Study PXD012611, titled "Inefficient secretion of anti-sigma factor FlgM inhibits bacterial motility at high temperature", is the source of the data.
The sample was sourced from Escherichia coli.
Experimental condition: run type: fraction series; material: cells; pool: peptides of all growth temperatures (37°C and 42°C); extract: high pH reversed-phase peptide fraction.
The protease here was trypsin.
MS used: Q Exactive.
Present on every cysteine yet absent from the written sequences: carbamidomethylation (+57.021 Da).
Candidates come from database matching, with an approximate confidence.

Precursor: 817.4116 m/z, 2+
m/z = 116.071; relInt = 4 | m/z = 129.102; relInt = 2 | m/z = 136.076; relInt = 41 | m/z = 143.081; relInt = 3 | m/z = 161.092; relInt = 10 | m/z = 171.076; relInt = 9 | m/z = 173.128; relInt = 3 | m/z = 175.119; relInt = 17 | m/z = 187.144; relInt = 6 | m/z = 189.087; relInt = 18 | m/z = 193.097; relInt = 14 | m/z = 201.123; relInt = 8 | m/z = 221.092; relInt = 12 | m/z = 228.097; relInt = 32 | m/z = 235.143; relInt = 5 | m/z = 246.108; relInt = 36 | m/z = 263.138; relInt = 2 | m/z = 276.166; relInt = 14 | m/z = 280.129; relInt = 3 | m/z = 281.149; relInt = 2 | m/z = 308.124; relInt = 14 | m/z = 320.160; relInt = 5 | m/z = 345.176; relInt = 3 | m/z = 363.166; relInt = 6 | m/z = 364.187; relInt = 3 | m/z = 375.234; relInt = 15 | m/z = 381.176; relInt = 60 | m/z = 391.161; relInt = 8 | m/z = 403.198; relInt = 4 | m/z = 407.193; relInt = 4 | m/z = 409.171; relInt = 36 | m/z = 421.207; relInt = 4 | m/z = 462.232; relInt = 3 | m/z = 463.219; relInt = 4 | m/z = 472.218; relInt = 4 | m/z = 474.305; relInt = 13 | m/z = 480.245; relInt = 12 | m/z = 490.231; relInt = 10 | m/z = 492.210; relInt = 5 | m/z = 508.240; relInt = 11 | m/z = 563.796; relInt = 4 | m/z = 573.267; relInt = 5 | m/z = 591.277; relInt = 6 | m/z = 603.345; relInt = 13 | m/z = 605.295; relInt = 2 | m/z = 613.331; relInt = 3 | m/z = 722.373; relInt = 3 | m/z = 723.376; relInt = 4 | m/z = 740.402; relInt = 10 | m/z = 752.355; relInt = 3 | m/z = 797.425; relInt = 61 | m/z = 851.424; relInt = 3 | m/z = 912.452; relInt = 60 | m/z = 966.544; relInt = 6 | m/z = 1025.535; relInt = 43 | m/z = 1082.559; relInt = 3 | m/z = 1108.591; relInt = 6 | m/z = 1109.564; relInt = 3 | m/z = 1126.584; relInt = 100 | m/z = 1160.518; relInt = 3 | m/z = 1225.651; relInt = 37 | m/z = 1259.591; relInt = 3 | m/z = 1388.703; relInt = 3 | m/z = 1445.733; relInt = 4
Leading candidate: TSGYVTLDGHEVVTR
Estimated confidence: very strong, 99%
Competing matches: none
Molecular formula: C70H112N20O25
Calculated monoisotopic mass: 1632.8107 Da
Precursor error: -1.3 ppm
Explained intensity: 91%
Assignments:
136.076 imm Y
161.092 a2+
171.076 b2-H2O+
173.128 internal VT-CO
175.119 y1+
189.087 b2+
193.097 internal GY-CO
201.123 internal VT
221.092 internal GY
228.097 b3-H2O+
235.143 internal YV-CO
246.108 b3+
263.138 internal YV
276.166 y2+
308.124 internal SGY
320.160 internal GYV
364.187 internal YVT
375.234 y3+
381.176 a4+
391.161 b4-H2O+
407.193 internal SGYV
409.171 b4+
421.207 internal GYVT
474.305 y4+
480.245 a5+
490.231 b5-H2O+
508.240 b5+
563.796 y10++
591.277 b6-H2O+
603.345 y5+
613.331 y11++
722.373 b7+
723.376 y13++
740.402 y6+
797.425 y7+
912.452 y8+
1025.535 y9+
1109.564 y10-NH3+
1126.584 y10+
1160.518 b11+
1225.651 y11+
1259.591 b12+
1388.703 y12+
1445.733 y13+